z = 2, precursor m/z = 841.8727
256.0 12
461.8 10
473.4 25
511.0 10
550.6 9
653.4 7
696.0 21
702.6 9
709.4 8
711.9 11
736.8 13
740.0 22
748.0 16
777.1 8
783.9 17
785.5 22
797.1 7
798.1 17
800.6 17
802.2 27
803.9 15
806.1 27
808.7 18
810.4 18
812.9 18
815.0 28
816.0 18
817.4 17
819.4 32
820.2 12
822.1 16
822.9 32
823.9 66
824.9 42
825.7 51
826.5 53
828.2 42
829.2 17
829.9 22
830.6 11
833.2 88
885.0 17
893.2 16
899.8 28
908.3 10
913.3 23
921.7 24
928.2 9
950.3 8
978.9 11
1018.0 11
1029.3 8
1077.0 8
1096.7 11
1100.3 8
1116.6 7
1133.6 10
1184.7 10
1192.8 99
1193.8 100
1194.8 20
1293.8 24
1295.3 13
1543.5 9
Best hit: TSSNTPEETGESSASAK
ID confidence: probable
Formula: C65H107N19O33
Theoretical neutral mass: 1681.7279 Da
Mass error: +1.8 ppm
Bonds covered: 3 of 16
Ion assignments:
748.0 y15 2+
828.2 b8-H2O
829.2 b8-H2O 13C
833.2 p-H2O 2+
1116.6 b11-NH3
1133.6 b11
1192.8 y12

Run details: Taxonomy: Selaginella moellendorffii. Co-fractionation mass spectrometry of a native protein extract from the spike moss Selaginella moellendorffii to discover conserved protein complexes. One extract from green tissue was separated by size exclusion chromatography and by a triple-column ion exchange series, and each fraction was analysed by LC-MS/MS. The sample: run type: fraction series; material: green tissue; extract: native protein extract, size exclusion chromatography; fraction: SEC fraction 04. Enzyme used for proteolysis: trypsin. Measured on Orbitrap Fusion Lumos. Fragment masses are of low resolution, good to about 0.5 m/z.